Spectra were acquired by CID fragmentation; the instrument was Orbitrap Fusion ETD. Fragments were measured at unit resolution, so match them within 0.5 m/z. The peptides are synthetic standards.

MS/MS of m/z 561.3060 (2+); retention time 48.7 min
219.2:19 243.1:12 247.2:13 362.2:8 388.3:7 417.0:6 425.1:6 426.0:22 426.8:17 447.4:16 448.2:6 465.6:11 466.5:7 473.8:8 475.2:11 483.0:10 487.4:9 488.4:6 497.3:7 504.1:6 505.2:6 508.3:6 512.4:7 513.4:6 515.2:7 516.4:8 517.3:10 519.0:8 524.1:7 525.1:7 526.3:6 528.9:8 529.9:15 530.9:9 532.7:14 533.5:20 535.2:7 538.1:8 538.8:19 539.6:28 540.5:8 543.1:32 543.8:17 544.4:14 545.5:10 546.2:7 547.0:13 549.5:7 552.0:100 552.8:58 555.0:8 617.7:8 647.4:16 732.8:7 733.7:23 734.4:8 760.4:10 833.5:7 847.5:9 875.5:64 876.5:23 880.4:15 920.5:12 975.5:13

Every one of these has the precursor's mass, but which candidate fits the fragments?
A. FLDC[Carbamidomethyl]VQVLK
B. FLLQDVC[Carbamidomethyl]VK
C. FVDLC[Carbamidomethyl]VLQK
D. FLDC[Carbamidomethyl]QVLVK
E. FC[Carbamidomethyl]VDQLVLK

C. Matched fragment ions of the b and y series: 2 for A, 5 for B, 11 for C, 3 for D and 2 for E.

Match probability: 0.99
Annotation:
mz,ion
388.3,y3
487.4,y4
647.4,y5
760.4,y6
875.5,y7
247.2,b2
362.2,b3
475.2,b4
847.5,b7
975.5,b8
219.2,a2
552.0,parent-H2O++
876.5,y7 isotope